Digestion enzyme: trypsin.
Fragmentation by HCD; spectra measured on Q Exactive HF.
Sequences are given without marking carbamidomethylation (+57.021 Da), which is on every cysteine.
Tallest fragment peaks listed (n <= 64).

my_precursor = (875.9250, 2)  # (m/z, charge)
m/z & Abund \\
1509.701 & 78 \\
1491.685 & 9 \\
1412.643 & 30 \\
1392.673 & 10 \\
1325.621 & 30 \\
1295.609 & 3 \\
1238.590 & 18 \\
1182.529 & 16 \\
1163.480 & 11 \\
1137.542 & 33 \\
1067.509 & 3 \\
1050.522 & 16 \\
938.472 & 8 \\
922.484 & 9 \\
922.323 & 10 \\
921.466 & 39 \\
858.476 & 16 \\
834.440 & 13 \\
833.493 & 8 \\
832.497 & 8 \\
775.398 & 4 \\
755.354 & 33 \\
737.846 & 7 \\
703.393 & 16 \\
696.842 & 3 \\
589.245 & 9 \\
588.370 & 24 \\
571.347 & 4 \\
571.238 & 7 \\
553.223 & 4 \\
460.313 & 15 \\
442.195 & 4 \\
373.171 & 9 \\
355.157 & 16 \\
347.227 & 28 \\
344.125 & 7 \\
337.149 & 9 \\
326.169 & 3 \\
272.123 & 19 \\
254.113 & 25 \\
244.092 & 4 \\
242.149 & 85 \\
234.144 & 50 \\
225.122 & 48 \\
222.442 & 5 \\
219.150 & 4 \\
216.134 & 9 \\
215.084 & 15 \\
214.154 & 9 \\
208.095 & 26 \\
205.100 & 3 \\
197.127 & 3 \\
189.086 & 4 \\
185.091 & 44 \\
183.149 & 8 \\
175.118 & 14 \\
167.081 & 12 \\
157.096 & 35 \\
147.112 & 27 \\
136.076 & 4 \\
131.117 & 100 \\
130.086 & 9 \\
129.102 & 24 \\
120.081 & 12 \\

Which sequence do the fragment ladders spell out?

The precursor, m/z 875.9250 with charge state 2+, has neutral mass 1749.835 Da.

y fragments, read from the C-terminus, starting with one water and one proton (19.018):
y1 147.112: +128.094 = K
y2 234.144: +87.032 = S
y3 347.227: +113.083 = L/I
y4 460.313: +113.086 = L/I
y5 588.370: +128.057 = Q
y6 703.393: +115.023 = D
y7 834.440: +131.047 = M
y8 921.466: +87.026 = S
y9 1050.522: +129.056 = E
y10 1137.542: +87.020 = S
y11 1238.590: +101.048 = T
y12 1325.621: +87.031 = S
y13 1412.643: +87.022 = S
y14 1509.701: +97.058 = P
Difference between MH+ and the last y ion: 241.14 = possibly L/I + Q

b series, N-terminal end first, starting from the mass of a proton (1.007):
b2 242.149: +241.142 = possibly L/I + Q
b? 1163.480: +921.331 = a gap that this step does not resolve

These steps get as far as <gap 241.142>PSSTSESMDQLLSK, leaving the gaps open. Mass does not tell L from I, so L stands for either.

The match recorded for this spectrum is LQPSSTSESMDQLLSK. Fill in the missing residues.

Gap 241.142 -> LQ (241.143)
The whole peptide comes to 1749.845 Da, against 1749.835 measured.

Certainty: near certain
Fragment matches: [(129.102, "y1-H2O"), (130.086, "y1-NH3"), (147.112, "y1"), (157.096, "PS-CO internal"), (167.081, "PS-H2O internal"), (185.091, "PS internal"), (189.086, "ST internal"), (214.154, "a2"), (216.134, "y2-H2O"), (225.122, "b2-NH3"), (234.144, "y2"), (242.149, "b2"), (244.092, "DQ internal"), (254.113, "PSS-H2O internal"), (272.123, "PSS internal"), (347.227, "y3"), (373.171, "PSST internal"), (460.313, "y4"), (571.347, "y5-NH3"), (588.370, "y5"), (589.245, "PSSTSE internal"), (703.393, "y6"), (755.354, "y14(2+)"), (834.440, "y7"), (921.466, "y8"), (1050.522, "y9"), (1137.542, "y10"), (1163.480, "b11"), (1238.590, "y11"), (1325.621, "y12"), (1412.643, "y13"), (1491.685, "y14-H2O"), (1509.701, "y14")]